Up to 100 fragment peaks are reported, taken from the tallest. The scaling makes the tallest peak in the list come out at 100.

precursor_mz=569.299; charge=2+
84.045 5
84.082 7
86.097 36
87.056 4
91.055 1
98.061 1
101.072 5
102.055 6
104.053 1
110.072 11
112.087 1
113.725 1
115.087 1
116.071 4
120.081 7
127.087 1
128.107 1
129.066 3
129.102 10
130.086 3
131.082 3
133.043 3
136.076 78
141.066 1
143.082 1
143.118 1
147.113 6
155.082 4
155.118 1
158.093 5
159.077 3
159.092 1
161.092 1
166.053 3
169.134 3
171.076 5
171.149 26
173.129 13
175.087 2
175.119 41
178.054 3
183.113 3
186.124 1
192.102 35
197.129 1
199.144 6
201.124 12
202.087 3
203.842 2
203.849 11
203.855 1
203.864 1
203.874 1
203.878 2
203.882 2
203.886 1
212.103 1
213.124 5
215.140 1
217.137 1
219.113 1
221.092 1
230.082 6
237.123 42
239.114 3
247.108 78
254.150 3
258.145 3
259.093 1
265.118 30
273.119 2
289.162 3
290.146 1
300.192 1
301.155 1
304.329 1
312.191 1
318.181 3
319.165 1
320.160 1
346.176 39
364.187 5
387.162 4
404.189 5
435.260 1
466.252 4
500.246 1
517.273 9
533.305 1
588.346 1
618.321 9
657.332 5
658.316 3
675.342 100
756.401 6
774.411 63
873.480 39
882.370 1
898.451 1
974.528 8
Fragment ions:
y1 +R: 175.12
y2 +D: 290.15
y3 +N: 404.19
y4 +L: 517.27
y5 +T: 618.32
y6 +G: 675.34
y7 +V: 774.41
y8 +V: 873.48
y9 +T: 974.53
b2 +YT: 265.12
b3 +V: 364.19
y1-NH3: 158.09
y2-NH3: 273.12
y3-NH3: 387.16
y4-NH3: 500.25
y6-H2O: 657.33
y6-NH3: 658.32
y7-H2O: 756.40
b2-H2O: 247.11
b3-H2O: 346.18
a2: 237.12
GT-CO internal: 131.08
GT-H2O internal: 141.07
GT internal: 159.08
VV-CO internal: 171.15
TV-CO internal: 173.13
TV-H2O internal: 183.11
TL-H2O internal: 197.13
VV internal: 199.14
TV internal: 201.12
TL internal: 215.14
VGT internal: 258.15
TVV internal: 300.19
immonium L/I: 86.10
immonium N: 87.06
immonium R-NH3: 112.09
immonium Y: 136.08
Assignment: YTVVGTLNDR [0.99]
Modified residues: none
Elemental formula: C49H80N14O17
Share of listed intensity explained: 76%
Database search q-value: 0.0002
Precursor neutral mass: 1136.583 Da

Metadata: Proteolysis was carried out with trypsin. What were the spectra measured on? Q Exactive.